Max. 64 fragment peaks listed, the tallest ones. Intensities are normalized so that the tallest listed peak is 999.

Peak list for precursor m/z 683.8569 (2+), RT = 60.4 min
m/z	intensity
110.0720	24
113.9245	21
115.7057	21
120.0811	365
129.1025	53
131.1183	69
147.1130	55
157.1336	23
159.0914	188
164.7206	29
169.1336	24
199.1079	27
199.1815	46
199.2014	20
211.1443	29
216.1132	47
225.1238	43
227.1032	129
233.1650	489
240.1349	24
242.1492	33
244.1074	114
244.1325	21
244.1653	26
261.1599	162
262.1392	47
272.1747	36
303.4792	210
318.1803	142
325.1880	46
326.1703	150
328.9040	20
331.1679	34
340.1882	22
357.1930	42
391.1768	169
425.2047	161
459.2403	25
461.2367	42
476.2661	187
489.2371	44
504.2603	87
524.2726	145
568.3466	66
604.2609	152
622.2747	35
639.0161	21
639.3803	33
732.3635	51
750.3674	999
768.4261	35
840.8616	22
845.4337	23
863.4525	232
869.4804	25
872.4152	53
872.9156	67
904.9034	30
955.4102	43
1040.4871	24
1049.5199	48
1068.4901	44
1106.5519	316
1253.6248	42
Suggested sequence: IFGWIPEVYDK
Est. probability: 0.99
Modifications: none
Formula: C68H95N13O17
Calculated monoisotopic mass: 1365.6969 Da
Intensity explained: 77%
Cleavages seen: 9 of 10
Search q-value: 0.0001
Species: Drosophila melanogaster
Measured neutral mass: 1365.699 Da
Ion assignments:
110.0720	24	?
113.9245	21	?
115.7057	21	?
120.0811	365	Imm-F
129.1025	53	y1-H2O
131.1183	69	?
147.1130	55	y1
157.1336	23	?
159.0914	188	Imm-W
164.7206	29	?
169.1336	24	?
199.1079	27	internal PE-CO
199.1815	46	?
199.2014	20	?
211.1443	29	internal IP
216.1132	47	internal GW-CO
225.1238	43	?
227.1032	129	internal PE
233.1650	489	a2
240.1349	24	?
242.1492	33	?
244.1074	114	internal GW
244.1325	21	y2-H2O
244.1653	26	?
261.1599	162	b2
262.1392	47	y2
272.1747	36	?
303.4792	210	?
318.1803	142	b3
325.1880	46	?
326.1703	150	internal PEV
328.9040	20	?
331.1679	34	?
340.1882	22	internal IPE
357.1930	42	internal GWI
391.1768	169	internal FGW
425.2047	161	y3
459.2403	25	?
461.2367	42	?
476.2661	187	a4
489.2371	44	internal PEVY
504.2603	87	b4
524.2726	145	y4
568.3466	66	?
604.2609	152	internal PEVYD
622.2747	35	?
639.0161	21	?
639.3803	33	?
732.3635	51	y6-H2O
750.3674	999	y6
768.4261	35	?
840.8616	22	?
845.4337	23	y7-H2O
863.4525	232	y7
869.4804	25	?
872.4152	53	?
872.9156	67	?
904.9034	30	?
955.4102	43	?
1040.4871	24	?
1049.5199	48	?
1068.4901	44	?
1106.5519	316	y9
1253.6248	42	y10

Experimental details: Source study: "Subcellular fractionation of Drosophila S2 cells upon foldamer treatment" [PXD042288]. Source organism: Drosophila melanogaster. Sample details: material: cultured cells; medium: Schneider's Drosophila medium; time: 48 h. Digestion of the proteins employed trypsin. Measured on Q Exactive HF (HCD).